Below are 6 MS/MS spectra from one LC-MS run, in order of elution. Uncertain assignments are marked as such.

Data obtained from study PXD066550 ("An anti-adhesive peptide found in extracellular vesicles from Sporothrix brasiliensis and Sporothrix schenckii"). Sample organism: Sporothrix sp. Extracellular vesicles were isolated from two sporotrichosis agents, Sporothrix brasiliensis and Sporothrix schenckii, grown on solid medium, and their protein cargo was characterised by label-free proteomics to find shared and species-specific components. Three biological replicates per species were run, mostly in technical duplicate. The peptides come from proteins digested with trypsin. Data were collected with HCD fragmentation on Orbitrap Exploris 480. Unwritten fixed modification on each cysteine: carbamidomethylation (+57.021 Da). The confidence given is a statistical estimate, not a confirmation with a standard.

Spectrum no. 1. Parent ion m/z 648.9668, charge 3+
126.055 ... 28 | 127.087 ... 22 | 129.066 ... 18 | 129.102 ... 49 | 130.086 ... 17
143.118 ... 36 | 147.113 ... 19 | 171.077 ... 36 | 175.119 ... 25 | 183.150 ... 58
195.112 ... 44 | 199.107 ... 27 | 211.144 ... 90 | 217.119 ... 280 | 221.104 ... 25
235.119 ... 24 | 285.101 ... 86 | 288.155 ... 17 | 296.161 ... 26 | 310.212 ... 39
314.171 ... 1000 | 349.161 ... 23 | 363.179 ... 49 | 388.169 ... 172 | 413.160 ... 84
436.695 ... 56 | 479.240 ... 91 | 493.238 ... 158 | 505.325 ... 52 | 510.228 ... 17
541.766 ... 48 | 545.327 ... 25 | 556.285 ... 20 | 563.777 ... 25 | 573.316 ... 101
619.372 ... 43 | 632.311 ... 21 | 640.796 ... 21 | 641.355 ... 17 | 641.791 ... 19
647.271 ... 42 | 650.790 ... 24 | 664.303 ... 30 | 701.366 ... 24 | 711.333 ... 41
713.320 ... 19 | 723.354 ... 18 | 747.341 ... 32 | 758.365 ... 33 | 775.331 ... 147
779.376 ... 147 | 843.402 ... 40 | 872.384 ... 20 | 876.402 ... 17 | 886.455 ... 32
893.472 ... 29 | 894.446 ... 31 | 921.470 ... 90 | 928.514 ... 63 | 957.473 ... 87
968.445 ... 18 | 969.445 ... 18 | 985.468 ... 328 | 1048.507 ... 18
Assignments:
175.119 → y1
363.179 → y3
843.402 → y14^2+
775.331 → b7
641.791 → y10-H2O^2+
Interpretation: EESALNMFRQM[Oxidation]DLMGR isolated at M+1
Estimated confidence: 0.15
Not ruled out: EESALNM[Oxidation]FRQMDLMGR isolated at M+1 [0.15]; none of these [0.70]
Neutral mass: 1943.879 Da (M+1 peak)

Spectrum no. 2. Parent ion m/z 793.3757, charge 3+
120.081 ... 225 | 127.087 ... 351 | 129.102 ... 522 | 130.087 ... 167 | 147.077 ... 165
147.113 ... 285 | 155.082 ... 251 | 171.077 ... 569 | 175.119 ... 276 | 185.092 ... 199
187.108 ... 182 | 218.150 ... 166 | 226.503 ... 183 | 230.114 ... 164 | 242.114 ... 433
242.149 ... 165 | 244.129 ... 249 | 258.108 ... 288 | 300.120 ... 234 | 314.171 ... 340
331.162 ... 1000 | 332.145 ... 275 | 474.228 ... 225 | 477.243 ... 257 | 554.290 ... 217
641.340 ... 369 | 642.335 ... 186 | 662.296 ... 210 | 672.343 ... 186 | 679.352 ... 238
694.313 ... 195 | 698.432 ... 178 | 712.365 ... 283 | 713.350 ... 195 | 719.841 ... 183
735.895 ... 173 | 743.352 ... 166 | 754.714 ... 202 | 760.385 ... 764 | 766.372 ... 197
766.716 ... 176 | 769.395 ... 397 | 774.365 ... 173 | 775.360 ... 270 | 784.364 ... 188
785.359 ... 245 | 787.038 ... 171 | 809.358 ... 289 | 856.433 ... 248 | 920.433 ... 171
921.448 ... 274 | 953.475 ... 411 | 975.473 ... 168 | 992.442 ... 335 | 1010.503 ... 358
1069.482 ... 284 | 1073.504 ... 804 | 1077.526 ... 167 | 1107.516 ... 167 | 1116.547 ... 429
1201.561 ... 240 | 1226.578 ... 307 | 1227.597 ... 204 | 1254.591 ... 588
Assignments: none
Interpretation: not identified
Neutral mass: 2377.105 Da

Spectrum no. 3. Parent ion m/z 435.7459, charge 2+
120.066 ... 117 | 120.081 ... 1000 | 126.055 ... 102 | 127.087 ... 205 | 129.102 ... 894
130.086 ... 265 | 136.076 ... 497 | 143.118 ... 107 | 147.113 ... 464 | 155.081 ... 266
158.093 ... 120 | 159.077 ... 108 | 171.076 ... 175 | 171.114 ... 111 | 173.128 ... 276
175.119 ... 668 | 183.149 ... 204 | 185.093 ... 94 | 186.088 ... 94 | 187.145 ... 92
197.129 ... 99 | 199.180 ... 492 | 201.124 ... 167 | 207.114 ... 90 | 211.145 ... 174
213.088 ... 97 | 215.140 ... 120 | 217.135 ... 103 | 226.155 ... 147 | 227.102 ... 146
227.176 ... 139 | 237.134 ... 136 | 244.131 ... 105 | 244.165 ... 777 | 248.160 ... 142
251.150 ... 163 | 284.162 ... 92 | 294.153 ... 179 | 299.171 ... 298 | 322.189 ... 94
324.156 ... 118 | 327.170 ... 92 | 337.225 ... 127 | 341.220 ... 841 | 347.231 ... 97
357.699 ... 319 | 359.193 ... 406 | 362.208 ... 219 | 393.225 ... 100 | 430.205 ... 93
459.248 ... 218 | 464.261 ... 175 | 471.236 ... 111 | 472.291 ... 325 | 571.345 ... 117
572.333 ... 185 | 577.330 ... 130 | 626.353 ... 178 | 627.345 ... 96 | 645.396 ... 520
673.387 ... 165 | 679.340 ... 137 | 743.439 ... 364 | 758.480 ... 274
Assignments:
147.113 → y1
244.165 → y2
577.330 → y5
357.699 → y6^2+
294.153 → b2
393.225 → b3
464.261 → b4
130.086 → y1-NH3
226.155 → y2-H2O
129.102 → a1
471.236 → int(HVAY)
136.076 → immonium Y
Interpretation: [Carbamyl]-IHVAYPK
Estimated confidence: 0.85
Not ruled out: none of these [0.15]
PTMs: carbamylation on the N-terminus
Formula: C41H63N11O10
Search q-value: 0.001
Neutral mass: 869.477 Da

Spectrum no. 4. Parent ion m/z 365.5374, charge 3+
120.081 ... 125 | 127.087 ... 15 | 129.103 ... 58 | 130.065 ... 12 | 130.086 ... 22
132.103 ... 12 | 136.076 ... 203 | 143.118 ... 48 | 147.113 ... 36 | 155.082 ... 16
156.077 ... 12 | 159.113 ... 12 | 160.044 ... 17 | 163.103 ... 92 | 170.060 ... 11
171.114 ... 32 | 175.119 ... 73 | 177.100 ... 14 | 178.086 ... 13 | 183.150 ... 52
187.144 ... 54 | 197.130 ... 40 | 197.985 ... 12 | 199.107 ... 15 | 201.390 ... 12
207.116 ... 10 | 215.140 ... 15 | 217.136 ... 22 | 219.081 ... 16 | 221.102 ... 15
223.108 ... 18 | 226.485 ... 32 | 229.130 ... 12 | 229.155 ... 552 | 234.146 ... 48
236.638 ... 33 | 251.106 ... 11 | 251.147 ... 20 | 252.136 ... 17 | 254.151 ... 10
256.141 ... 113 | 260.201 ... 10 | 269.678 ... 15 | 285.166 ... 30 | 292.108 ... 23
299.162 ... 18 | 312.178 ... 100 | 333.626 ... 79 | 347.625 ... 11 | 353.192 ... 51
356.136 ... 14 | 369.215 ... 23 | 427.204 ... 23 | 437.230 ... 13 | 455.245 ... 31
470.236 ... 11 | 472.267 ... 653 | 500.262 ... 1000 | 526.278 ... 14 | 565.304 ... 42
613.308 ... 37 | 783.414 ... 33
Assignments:
175.119 → y1
312.178 → y2
427.204 → y3
526.278 → y4
613.308 → y5
199.107 → b2
369.215 → b4
783.414 → b8
171.114 → a2
Interpretation: PTIGISVDHR
Estimated confidence: 0.80
Not ruled out: none of these [0.20]
Neutral mass: 1093.590 Da

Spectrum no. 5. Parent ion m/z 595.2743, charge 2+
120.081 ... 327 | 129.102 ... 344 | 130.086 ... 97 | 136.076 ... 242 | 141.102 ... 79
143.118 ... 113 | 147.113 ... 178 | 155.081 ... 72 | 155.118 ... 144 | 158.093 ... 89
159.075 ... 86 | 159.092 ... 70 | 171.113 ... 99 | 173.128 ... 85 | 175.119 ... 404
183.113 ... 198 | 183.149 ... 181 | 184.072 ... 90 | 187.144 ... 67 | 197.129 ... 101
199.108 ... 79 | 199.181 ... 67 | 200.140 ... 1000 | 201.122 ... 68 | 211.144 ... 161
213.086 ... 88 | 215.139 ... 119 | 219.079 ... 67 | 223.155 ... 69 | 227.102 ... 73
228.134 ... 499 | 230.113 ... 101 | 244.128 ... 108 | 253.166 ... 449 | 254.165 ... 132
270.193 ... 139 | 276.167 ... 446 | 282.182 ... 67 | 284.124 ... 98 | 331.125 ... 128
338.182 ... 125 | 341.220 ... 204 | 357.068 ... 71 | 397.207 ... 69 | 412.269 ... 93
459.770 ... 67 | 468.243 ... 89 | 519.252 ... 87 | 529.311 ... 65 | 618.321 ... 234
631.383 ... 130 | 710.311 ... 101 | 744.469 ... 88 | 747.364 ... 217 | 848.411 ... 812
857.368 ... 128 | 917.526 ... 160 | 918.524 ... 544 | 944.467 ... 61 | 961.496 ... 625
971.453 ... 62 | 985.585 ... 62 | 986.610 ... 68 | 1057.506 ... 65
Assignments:
175.119 → y1
338.182 → y2
710.311 → y5
219.079 → b2
158.093 → y1-NH3
120.081 → immonium F
136.076 → immonium Y
Interpretation: MSLFEQDYR isolated at M+1
Estimated confidence: 0.90
PTMs: none
Formula: C52H77N13O17S
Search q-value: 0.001
Neutral mass: 1188.534 Da (M+1 peak)

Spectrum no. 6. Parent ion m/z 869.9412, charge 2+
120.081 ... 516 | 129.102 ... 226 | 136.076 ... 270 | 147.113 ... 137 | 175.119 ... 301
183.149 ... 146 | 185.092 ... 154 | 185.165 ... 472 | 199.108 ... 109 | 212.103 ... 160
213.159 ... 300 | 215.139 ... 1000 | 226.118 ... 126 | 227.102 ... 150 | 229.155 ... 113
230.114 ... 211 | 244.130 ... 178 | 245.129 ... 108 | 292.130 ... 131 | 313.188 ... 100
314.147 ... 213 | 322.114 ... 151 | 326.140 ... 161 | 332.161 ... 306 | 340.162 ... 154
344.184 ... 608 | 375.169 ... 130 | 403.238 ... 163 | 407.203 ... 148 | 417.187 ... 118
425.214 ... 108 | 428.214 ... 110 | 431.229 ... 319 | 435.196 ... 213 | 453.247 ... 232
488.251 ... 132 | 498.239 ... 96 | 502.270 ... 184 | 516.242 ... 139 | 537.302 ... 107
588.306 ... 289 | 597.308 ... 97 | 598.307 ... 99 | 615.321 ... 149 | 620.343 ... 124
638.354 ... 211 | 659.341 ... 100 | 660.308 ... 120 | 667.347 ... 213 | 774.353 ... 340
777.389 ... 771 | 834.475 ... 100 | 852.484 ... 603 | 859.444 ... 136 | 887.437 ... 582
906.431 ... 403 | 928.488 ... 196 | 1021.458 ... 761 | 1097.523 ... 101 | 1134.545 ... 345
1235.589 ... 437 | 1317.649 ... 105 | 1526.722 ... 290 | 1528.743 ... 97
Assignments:
175.119 → y1
777.389 → y7
906.431 → y8
1021.458 → y9
1134.545 → y10
1235.589 → y11
1526.722 → y14
213.159 → b2
185.165 → a2
226.118 → int(VSG-H2O)
244.130 → int(VSG)
292.130 → int(SGF)
120.081 → immonium F
Interpretation: LVSGFTIDEPASFAER
Estimated confidence: 0.90
PTMs: none
Formula: C78H119N19O26
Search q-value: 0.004
Neutral mass: 1737.868 Da